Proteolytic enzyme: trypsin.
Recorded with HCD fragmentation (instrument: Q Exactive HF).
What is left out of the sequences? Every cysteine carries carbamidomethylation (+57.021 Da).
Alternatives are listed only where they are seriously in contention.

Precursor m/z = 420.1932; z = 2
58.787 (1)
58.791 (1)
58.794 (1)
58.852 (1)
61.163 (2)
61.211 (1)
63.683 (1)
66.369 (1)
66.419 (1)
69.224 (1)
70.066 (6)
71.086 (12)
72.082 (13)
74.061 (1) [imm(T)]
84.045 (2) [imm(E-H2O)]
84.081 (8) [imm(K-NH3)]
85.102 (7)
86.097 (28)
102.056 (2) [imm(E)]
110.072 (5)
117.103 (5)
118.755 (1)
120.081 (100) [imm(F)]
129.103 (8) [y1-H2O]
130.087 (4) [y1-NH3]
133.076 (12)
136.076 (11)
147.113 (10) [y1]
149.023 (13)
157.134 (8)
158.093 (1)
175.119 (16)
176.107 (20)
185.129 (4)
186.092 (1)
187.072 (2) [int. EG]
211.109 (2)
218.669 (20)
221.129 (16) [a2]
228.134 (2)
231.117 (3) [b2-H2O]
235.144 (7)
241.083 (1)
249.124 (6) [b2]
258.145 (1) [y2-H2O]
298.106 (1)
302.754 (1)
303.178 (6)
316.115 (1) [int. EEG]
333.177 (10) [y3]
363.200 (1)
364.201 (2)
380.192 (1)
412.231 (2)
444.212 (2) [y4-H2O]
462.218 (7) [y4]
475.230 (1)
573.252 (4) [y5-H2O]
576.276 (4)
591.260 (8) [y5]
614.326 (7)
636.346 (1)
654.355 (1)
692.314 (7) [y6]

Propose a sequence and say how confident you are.
#1 FTEEGEK	0.99